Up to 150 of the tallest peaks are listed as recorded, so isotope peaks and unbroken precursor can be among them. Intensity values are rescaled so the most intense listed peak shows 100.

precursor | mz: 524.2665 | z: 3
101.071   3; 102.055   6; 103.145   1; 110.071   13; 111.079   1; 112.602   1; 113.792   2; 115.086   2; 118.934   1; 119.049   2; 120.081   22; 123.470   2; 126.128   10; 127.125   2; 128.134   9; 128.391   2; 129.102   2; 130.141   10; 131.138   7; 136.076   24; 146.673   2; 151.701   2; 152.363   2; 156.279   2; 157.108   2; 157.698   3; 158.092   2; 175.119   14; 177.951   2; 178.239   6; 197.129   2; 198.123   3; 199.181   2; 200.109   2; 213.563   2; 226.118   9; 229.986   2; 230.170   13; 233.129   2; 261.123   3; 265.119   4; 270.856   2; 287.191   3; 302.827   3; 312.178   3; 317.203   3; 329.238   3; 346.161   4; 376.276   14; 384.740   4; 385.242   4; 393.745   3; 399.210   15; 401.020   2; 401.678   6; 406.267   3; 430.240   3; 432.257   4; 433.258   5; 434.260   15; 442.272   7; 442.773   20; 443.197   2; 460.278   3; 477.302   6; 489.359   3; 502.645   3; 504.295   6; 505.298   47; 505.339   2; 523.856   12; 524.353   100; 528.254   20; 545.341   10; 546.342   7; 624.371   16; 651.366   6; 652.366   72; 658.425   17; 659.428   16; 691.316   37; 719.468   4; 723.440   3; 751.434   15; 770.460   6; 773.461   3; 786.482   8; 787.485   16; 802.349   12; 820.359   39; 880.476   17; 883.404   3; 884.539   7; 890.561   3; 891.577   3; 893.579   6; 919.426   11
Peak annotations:
m/z 175.119: y1
m/z 312.178: y2
m/z 399.210: y3
m/z 200.109: y3++
m/z 528.254: y4
m/z 691.316: y5
m/z 346.161: y5++
m/z 820.359: y6
m/z 919.426: y7
m/z 287.191: b1
m/z 434.260: b2
m/z 505.298: b3
m/z 652.366: b4
m/z 751.434: b5
m/z 880.476: b6
m/z 157.108: y1-H2O
m/z 158.092: y1-NH3
m/z 802.349: y6-H2O
m/z 401.678: y6-H2O++
m/z 406.267: a2
m/z 477.302: a3
m/z 624.371: a4
m/z 723.440: a5
m/z 102.055: immonium E
m/z 110.071: immonium H
m/z 120.081: immonium F
m/z 136.076: immonium Y
m/z 230.170: intact tag
m/z 126.128: tag reporter
m/z 127.125: tag reporter
m/z 128.134: tag reporter
m/z 130.141: tag reporter
m/z 131.138: tag reporter
Putative IDs:
1) (+229.16)-GFAFVEYESHR, 0.99
Formula: C70[13C]4H104N17[15N]O20
Calculated monoisotopic mass: 1569.7779 Da
Precursor mass error: -0.1 ppm
Explained intensity: 55%
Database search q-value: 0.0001
Precursor neutral mass: 1569.778 Da
Residues whose order the peaks leave open: none

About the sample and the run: The sample analysed here came from Felis catus. Recorded for this sample: material: kidney medulla. The enzyme used for digestion was trypsin. Instrument = Orbitrap Fusion Lumos.